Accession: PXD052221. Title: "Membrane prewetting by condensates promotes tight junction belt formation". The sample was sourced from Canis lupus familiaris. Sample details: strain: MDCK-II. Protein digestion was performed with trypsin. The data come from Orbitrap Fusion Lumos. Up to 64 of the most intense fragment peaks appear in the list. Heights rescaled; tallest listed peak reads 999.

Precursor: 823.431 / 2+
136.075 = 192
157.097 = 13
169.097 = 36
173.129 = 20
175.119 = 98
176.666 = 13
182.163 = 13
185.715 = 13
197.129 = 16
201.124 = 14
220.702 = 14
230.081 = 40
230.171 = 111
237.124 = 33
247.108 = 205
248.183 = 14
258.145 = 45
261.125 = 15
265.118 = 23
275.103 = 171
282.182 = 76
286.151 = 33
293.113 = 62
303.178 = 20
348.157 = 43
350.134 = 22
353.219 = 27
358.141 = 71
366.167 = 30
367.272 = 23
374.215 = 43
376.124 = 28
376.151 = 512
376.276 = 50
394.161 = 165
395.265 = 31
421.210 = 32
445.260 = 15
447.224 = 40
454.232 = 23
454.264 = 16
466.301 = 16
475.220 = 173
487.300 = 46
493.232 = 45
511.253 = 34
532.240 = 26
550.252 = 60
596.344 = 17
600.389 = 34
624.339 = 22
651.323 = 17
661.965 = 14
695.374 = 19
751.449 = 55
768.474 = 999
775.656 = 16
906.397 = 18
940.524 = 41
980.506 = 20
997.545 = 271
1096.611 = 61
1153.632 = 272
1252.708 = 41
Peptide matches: {"(+42.01)-SYTVGVGGDPALLAQR": "99%"}
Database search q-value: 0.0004; Protein: Syntaxin-7 (STX7, A0A8C0SKB8); Location: 2-17; Species: Canis lupus; Residues whose order the peaks leave open: S1-Y2, G8-D9, P10-A11
Peak labels:
136.075 = 192 Imm-Y
157.097 = 13 internal-VG
169.097 = 36 internal-PA
173.129 = 20 internal-TV-28
175.119 = 98 y1
176.666 = 13 ?
182.163 = 13 ?
185.715 = 13 ?
197.129 = 16 ?
201.124 = 14 internal-TV
220.702 = 14 ?
230.081 = 40 ?
230.171 = 111 ?
237.124 = 33 ?
247.108 = 205 ?
248.183 = 14 ?
258.145 = 45 internal-TVG
261.125 = 15 ?
265.118 = 23 a2
275.103 = 171 b2-18
282.182 = 76 internal-PAL
286.151 = 33 y2-17
293.113 = 62 b2
303.178 = 20 y2
348.157 = 43 ?
350.134 = 22 ?
353.219 = 27 ?
358.141 = 71 ?
366.167 = 30 a3
367.272 = 23 ?
374.215 = 43 y3
376.124 = 28 ?
376.151 = 512 b3-18
376.276 = 50 ?
394.161 = 165 b3
395.265 = 31 internal-PALL
421.210 = 32 internal-YTVG
445.260 = 15 ?
447.224 = 40 ?
454.232 = 23 ?
454.264 = 16 ?
466.301 = 16 internal-PALLA
475.220 = 173 b4-18
487.300 = 46 y4
493.232 = 45 b4
511.253 = 34 ?
532.240 = 26 b5-18
550.252 = 60 b5
596.344 = 17 ?
600.389 = 34 y5
624.339 = 22 ?
651.323 = 17 ?
661.965 = 14 ?
695.374 = 19 ?
751.449 = 55 y7-17
768.474 = 999 y7
775.656 = 16 ?
906.397 = 18 ?
940.524 = 41 y9
980.506 = 20 ?
997.545 = 271 y10
1096.611 = 61 y11
1153.632 = 272 y12
1252.708 = 41 y13